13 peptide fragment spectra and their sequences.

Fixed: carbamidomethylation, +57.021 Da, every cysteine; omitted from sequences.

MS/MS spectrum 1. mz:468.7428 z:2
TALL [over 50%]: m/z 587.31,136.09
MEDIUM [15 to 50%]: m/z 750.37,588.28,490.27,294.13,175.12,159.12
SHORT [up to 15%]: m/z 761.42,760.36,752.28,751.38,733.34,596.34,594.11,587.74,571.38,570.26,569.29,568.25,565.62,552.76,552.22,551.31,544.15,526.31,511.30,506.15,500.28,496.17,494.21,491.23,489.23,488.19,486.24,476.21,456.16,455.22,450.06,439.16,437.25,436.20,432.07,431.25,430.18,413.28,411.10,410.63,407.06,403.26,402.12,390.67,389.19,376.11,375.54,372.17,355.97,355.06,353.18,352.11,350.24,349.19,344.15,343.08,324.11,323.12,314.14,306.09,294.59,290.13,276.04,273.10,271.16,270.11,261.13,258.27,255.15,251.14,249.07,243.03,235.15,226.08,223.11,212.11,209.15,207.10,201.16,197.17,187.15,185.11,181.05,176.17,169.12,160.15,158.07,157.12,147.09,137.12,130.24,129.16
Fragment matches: {"587.31": "y5", "136.09": "imm(Y)", "750.37": "y6", "159.12": "a2", "294.13": "y5^2", "490.27": "y4", "175.12": "y1", "751.38": "y6 M+1", "187.15": "b2", "569.29": "y5-H2O", "403.26": "y3", "350.24": "b3", "157.12": "y1-H2O", "290.13": "y2", "169.12": "b2-H2O"}
Best hit: SVYPSLDR
Match confidence: 99%
Theoretical neutral mass: 935.4712 Da | Cleavages seen: 6 of 7

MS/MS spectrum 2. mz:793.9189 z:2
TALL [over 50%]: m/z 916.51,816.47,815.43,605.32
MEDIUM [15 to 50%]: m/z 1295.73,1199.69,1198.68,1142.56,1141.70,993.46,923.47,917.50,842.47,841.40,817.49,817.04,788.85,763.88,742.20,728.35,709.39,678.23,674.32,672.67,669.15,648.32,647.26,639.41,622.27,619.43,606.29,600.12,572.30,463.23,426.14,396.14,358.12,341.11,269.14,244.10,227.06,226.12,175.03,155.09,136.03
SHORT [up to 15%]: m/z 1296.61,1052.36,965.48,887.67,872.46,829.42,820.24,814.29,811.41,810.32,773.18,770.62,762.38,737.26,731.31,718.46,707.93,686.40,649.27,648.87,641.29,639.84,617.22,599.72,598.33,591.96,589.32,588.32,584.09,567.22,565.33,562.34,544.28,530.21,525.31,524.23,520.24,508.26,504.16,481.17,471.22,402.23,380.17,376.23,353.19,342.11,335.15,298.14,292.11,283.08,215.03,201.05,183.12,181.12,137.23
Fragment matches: {"815.43": "y7", "605.32": "y5", "916.51": "y8", "136.03": "imm(Y)", "917.50": "y8 M+1", "1198.68": "y11", "1141.70": "y10", "175.03": "y1", "1295.73": "y12", "1199.69": "y11 M+1", "508.26": "y4", "965.48": "b10-NH3", "588.32": "y5-NH3", "292.11": "b3", "718.46": "y6", "1296.61": "y12 M+1"}
Best hit: GSFPGPQTPIPGLYR
Match confidence: 99%
Theoretical neutral mass: 1585.8253 Da | Cleavages seen: 9 of 14

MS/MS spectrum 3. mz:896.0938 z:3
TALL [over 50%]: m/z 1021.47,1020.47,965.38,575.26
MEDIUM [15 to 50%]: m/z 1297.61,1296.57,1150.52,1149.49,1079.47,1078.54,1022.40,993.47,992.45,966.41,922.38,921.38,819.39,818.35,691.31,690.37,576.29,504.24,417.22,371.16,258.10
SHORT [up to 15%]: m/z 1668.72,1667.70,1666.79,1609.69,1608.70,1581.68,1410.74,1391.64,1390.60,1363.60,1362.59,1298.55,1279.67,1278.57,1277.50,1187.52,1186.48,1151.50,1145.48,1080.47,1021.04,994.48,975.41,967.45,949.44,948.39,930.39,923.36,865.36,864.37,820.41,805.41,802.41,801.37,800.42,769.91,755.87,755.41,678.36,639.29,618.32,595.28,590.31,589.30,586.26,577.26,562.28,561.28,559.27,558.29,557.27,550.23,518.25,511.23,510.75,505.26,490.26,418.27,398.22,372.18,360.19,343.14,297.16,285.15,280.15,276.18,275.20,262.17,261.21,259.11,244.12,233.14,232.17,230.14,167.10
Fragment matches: {"1020.47": "b9", "965.38": "y9", "575.26": "y6", "992.45": "a9", "966.41": "y9 M+1", "1078.54": "y10", "818.35": "y8", "1149.49": "y11", "921.38": "b8", "690.37": "y7", "1079.47": "y10 M+1", "258.10": "b2", "922.38": "b8 M+1", "819.39": "y8 M+1", "504.24": "y5", "417.22": "y4", "1296.57": "y12", "1150.52": "y11 M+1", "691.31": "y7 M+1", "576.29": "y6 M+1", "864.37": "b7", "230.14": "a2", "801.37": "y8-NH3", "1278.57": "y12-H2O", "343.14": "y3-NH3", "1277.50": "b11", "550.23": "b4", "865.36": "b7 M+1", "1391.64": "y13-H2O", "1390.60": "b12", "802.41": "y8-NH3 M+1", "678.36": "b5", "948.39": "y9-NH3", "232.17": "y2", "1609.69": "b14 M+1", "1279.67": "y12-H2O M+1", "1666.79": "y15", "800.42": "y8-H2O", "505.26": "y5 M+1", "360.19": "y3", "558.29": "y6-NH3", "557.27": "y6-H2O", "510.75": "b9^2", "639.29": "b11^2", "1608.70": "b14", "949.44": "y9-NH3 M+1", "418.27": "y4 M+1"}
Best hit: RTYEQGEGVPCLFAIFQDASGQGR
Match confidence: 99%
Theoretical neutral mass: 2685.2605 Da | Cleavages seen: 18 of 23

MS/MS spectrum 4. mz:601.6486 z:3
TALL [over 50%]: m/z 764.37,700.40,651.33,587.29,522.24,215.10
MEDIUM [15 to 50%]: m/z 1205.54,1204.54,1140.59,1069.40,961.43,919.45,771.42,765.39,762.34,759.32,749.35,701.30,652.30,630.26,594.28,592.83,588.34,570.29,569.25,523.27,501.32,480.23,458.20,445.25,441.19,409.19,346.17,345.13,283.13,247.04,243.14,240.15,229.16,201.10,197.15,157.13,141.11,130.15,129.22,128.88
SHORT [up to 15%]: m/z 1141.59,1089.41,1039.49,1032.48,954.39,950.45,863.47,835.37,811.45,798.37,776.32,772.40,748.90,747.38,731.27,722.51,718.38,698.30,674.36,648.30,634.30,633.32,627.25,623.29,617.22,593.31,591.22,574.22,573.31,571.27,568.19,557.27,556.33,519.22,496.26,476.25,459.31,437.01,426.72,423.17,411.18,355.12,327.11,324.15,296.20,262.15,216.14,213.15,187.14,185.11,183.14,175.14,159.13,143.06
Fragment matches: {"651.33": "y5", "215.10": "a2", "764.37": "y6", "522.24": "y4", "749.35": "b7-H2O", "1204.54": "y11", "652.30": "y5 M+1", "441.19": "b8^2", "765.39": "y6 M+1", "1205.54": "y11 M+1", "243.14": "b2", "523.27": "y4 M+1", "157.13": "y1-H2O", "409.19": "y3", "771.42": "b14^2", "1039.49": "b10", "175.14": "y1", "731.27": "y13^2", "324.15": "b3-H2O", "835.37": "y7", "262.15": "y2"}
Best hit: ELVEKPANSALELM(ox)SR
Match confidence: 99%
Theoretical neutral mass: 1801.9244 Da | Cleavages seen: 11 of 15

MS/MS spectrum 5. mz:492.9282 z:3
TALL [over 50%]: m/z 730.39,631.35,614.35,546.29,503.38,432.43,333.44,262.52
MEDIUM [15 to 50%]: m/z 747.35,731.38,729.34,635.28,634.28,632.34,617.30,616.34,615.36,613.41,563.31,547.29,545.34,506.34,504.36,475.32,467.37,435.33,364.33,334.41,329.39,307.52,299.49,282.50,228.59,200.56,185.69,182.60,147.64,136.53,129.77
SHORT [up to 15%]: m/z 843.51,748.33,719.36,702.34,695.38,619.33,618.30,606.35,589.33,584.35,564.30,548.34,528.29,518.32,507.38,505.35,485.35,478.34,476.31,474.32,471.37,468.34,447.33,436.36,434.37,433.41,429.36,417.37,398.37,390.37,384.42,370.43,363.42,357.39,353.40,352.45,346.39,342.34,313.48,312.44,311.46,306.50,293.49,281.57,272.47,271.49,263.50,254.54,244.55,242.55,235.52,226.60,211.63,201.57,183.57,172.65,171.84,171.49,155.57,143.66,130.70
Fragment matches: {"503.38": "y5", "333.44": "y3", "631.35": "y6", "730.39": "y7", "432.43": "y4", "262.52": "y2", "634.28": "b6", "616.34": "b6-H2O", "545.34": "b5-H2O", "632.34": "y6 M+1", "731.38": "y7 M+1", "563.31": "b5", "504.36": "y5 M+1", "747.35": "b7", "635.28": "b6 M+1", "433.41": "y4 M+1", "474.32": "b4-H2O", "748.33": "b7 M+1", "843.51": "y8", "564.30": "b5 M+1"}
Best hit: QAEYAALVQAVADK
Match confidence: 99%
Theoretical neutral mass: 1475.7620 Da | Cleavages seen: 8 of 13

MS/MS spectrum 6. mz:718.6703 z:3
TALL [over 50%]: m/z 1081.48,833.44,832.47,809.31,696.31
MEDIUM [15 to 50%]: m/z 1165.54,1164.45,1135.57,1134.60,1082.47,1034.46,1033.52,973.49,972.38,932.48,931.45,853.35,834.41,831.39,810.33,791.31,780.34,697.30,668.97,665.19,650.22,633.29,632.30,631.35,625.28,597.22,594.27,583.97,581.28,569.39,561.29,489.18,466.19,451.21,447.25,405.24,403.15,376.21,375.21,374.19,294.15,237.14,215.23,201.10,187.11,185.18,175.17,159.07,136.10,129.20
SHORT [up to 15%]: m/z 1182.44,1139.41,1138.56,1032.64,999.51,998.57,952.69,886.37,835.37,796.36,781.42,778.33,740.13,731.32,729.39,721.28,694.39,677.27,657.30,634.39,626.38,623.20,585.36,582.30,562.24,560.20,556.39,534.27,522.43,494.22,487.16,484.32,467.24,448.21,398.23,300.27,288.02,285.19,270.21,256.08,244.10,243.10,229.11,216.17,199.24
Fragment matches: {"809.31": "y7", "696.31": "y6", "1081.48": "b11", "136.10": "imm(Y)", "581.28": "y5", "294.15": "y2", "810.33": "y7 M+1", "972.38": "y8", "159.07": "imm(W)", "625.28": "b5", "973.49": "y8 M+1", "405.24": "y3-H2O or y7^2", "853.35": "b9", "1082.47": "b11 M+1", "697.30": "y6 M+1", "1182.44": "b12", "778.33": "b8-H2O or b15-H2O^2", "626.38": "b5 M+1", "494.22": "y4", "796.36": "b8", "582.30": "y5 M+1"}
Best hit: GMLWHGGGGLDTYLDSAEFK
Match confidence: 99%
Theoretical neutral mass: 2152.9888 Da | Cleavages seen: 10 of 19

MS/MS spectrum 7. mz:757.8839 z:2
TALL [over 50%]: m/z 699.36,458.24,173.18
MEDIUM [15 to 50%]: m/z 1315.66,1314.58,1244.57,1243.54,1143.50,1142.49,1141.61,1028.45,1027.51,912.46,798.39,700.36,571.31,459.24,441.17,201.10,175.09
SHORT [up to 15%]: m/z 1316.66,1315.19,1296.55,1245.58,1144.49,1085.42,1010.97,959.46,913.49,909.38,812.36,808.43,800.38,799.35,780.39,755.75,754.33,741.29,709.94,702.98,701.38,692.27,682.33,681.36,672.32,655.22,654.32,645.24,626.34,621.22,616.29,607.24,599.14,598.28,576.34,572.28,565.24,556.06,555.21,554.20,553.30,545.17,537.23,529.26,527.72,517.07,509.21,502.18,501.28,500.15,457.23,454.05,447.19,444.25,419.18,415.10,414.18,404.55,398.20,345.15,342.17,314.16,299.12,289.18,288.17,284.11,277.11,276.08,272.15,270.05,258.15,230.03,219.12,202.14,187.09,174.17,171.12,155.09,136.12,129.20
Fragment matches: {"173.18": "a2", "458.24": "y3", "699.36": "y5", "1314.58": "y11", "201.10": "b2", "1142.49": "y9", "1027.51": "y8", "1243.54": "y10", "912.46": "y7", "798.39": "y6", "571.31": "y4", "1244.57": "y10 M+1", "175.09": "y1", "459.24": "y3 M+1", "1028.45": "y8 M+1", "1143.50": "y9 M+1", "441.17": "y3-NH3", "700.36": "y5 M+1", "572.28": "y4 M+1", "272.15": "b3", "682.33": "y5-NH3", "913.49": "y7 M+1", "553.30": "y4-H2O", "345.15": "a4", "1296.55": "y11-H2O", "681.36": "y5-H2O", "780.39": "y6-H2O"}
Best hit: TVATDDNVQIPWR
Match confidence: 99%
Theoretical neutral mass: 1513.7525 Da | Cleavages seen: 10 of 12

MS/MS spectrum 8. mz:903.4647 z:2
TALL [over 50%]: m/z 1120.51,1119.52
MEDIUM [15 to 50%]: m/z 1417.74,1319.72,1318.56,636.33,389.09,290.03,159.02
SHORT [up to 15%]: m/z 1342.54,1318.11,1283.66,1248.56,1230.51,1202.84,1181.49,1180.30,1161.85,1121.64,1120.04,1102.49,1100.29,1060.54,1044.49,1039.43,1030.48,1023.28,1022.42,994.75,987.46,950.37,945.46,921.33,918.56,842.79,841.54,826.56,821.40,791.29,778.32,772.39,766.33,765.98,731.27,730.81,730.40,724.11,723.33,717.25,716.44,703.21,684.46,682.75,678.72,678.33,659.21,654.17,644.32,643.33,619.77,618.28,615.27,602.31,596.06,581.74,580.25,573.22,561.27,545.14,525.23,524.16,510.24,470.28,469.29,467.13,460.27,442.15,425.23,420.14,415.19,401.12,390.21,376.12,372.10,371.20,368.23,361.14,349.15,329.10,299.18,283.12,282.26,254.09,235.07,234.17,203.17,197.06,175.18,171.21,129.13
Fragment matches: {"1119.52": "y10", "389.09": "b4", "1318.56": "y12", "1417.74": "y13", "1319.72": "y12 M+1", "636.33": "y5", "290.03": "b3", "159.02": "b2", "615.27": "y11-H2O^2", "1230.51": "y11-NH3", "470.28": "b5-H2O", "390.21": "b4 M+1", "1102.49": "y10-NH3", "460.27": "a5", "659.21": "a7", "950.37": "b10-H2O", "175.18": "y1", "1022.42": "y9", "371.20": "b4-H2O", "361.14": "a4", "618.28": "y5-H2O", "766.33": "b8-H2O", "821.40": "y7-NH3"}
Best hit: SAMVVAQPALSDTNFVR
Match confidence: 99%
Theoretical neutral mass: 1804.9142 Da | Cleavages seen: 8 of 16

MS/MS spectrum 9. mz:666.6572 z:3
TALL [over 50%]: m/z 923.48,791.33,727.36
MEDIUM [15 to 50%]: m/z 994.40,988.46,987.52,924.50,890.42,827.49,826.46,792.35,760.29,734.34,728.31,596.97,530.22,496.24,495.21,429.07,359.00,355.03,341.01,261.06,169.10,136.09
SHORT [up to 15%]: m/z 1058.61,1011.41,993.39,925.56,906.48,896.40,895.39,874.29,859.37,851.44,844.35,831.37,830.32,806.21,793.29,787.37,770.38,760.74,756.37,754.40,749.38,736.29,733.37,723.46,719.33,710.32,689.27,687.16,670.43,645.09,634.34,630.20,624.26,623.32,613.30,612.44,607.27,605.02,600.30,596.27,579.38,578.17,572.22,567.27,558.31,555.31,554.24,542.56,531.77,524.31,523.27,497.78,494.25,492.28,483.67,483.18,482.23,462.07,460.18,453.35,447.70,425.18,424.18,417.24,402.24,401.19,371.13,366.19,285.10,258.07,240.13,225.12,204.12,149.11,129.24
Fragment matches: {"791.33": "y7", "792.35": "y7 M+1", "136.09": "imm(Y)", "987.52": "y9", "988.46": "y9 M+1", "890.42": "y8", "760.29": "b6-NH3", "530.22": "y4 or y10^2", "734.34": "y6", "1011.41": "b8", "494.25": "y9^2", "417.24": "y3", "258.07": "b2", "596.27": "b5-H2O", "993.39": "b8-H2O", "371.13": "b3-H2O", "1058.61": "y10", "240.13": "b2-H2O", "749.38": "a6"}
Best hit: QEMKPYYAPVGGM(ox)IQNR
Match confidence: 99%
Theoretical neutral mass: 1996.9499 Da | Cleavages seen: 7 of 16

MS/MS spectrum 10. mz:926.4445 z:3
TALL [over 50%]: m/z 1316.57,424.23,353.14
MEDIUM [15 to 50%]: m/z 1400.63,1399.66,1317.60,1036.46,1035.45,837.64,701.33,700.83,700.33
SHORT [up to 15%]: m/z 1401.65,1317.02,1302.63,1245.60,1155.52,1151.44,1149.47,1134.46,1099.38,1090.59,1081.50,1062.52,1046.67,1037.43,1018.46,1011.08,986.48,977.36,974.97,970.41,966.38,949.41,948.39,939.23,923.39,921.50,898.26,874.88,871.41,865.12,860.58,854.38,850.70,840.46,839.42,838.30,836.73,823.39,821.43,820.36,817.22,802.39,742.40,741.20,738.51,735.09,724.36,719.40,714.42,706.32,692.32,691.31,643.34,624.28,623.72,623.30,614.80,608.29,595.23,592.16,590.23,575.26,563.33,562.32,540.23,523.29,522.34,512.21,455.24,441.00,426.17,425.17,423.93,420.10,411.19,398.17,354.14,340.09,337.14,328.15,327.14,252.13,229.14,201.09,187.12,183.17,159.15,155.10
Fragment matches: {"1035.45": "y10", "700.33": "y14^2", "1399.66": "y14", "1036.46": "y10 M+1", "1400.63": "y14 M+1", "1245.60": "y12", "623.30": "y12^2", "562.32": "y6", "691.31": "y7", "420.10": "y4", "820.36": "y8", "159.15": "imm(W)", "327.14": "b6^2", "1302.63": "y13", "802.39": "y8-H2O", "1018.46": "y10-NH3", "948.39": "y9", "563.33": "y6 M+1", "821.43": "y8 M+1"}
Best hit: INPDNVYFTGWAPGPLSQEEAATGSR
Match confidence: 90%
Theoretical neutral mass: 2776.3093 Da | Cleavages seen: 10 of 25

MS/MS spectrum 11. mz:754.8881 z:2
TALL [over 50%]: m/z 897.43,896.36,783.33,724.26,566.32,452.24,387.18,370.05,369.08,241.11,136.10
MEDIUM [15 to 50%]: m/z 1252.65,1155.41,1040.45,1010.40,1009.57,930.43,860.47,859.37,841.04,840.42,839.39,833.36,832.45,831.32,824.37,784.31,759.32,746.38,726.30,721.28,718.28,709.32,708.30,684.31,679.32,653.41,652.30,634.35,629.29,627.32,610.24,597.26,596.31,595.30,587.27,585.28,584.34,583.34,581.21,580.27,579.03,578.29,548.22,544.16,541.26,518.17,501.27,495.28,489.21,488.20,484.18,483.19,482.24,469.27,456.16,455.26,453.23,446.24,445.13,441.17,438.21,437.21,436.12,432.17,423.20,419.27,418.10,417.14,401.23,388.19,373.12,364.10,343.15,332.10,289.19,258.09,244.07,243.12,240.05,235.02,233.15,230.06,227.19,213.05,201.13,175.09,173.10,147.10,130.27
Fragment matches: {"387.18": "b3", "783.33": "y7", "452.24": "y4", "896.36": "y8", "369.08": "b3-H2O", "136.10": "imm(Y)", "289.19": "y3", "596.31": "b5-NH3", "581.21": "y5", "258.09": "b2", "240.05": "b2-H2O", "147.10": "y1", "230.06": "a2", "652.30": "y6", "595.30": "b5-H2O", "483.19": "b4-NH3", "482.24": "b4-H2O", "784.31": "y7 M+1", "634.35": "y6-H2O", "726.30": "b6", "1009.57": "y9"}
Best hit: QEELLLMAEYAAK
Match confidence: 99%
Theoretical neutral mass: 1507.7592 Da | Cleavages seen: 10 of 12

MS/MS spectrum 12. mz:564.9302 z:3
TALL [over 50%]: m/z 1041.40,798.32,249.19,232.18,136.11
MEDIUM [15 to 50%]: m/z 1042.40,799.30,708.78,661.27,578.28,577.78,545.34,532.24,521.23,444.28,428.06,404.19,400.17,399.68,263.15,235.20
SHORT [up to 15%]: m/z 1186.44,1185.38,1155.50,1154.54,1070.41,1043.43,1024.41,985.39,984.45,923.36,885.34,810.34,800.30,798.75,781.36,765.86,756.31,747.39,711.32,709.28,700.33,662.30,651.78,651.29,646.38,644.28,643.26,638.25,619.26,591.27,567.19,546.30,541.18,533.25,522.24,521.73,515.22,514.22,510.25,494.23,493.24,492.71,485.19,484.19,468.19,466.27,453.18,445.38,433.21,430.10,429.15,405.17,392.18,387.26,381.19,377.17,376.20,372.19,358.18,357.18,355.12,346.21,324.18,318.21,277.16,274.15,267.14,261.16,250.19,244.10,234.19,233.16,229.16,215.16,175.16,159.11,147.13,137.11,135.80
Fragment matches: {"136.11": "imm(Y)", "798.32": "y7", "249.19": "a2", "1041.40": "y9", "232.18": "y2", "661.27": "y6", "399.68": "y7^2", "1042.40": "y9 M+1", "521.23": "y9^2 or b4-H2O", "532.24": "y5", "577.78": "y10^2", "708.78": "y12^2", "404.19": "y4", "662.30": "y6 M+1", "984.45": "y8", "392.18": "b3", "651.29": "y11^2", "1154.54": "y10", "277.16": "b2", "159.11": "imm(W)", "515.22": "y5-NH3", "175.16": "y1", "985.39": "y8 M+1", "643.26": "y6-H2O", "533.25": "y5 M+1", "1155.50": "y10 M+1", "405.17": "y4 M+1", "492.71": "y8^2", "514.22": "y5-H2O"}
Best hit: YLDFLGWHEQGDGR
Match confidence: 99%
Theoretical neutral mass: 1691.7692 Da | Cleavages seen: 11 of 13

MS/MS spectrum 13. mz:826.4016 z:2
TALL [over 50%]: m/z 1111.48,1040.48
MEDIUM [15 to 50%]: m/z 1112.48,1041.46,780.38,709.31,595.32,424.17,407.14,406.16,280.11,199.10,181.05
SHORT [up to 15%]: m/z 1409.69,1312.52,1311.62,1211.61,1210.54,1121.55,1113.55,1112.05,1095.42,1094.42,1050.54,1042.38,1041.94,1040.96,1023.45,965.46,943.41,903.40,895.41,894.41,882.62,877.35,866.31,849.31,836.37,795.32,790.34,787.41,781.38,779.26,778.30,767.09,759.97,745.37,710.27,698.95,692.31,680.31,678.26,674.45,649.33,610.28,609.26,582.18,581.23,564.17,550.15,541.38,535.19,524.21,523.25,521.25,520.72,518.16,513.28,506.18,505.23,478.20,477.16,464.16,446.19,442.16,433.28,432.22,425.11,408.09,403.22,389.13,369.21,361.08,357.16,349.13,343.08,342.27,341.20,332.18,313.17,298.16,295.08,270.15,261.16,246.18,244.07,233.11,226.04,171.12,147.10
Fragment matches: {"1040.48": "y9", "1111.48": "y10", "424.17": "b4-H2O", "709.31": "y6 or b7", "595.32": "y5", "780.38": "y7", "244.07": "b2", "432.22": "y4", "226.04": "b2-H2O", "1210.54": "y11", "943.41": "y8 or b9", "523.25": "b5-H2O", "520.72": "y9^2", "1311.62": "y12", "341.20": "b3", "1211.61": "y11 M+1", "1023.45": "y9-NH3", "442.16": "b4", "433.28": "y4 M+1", "147.10": "y1", "781.38": "y7 M+1", "1312.52": "y12 M+1", "513.28": "a5", "357.16": "y3-H2O", "313.17": "a3", "246.18": "y2"}
Best hit: ENPTVAPYANYGEVK
Match confidence: 99%
Theoretical neutral mass: 1650.7890 Da | Cleavages seen: 10 of 14

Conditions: Sample: Trichodesmium erythraeum IMS101. Digestion enzyme: trypsin. These spectra were measured on Orbitrap Fusion. Fragments were measured at unit resolution, so match them within 0.5 m/z.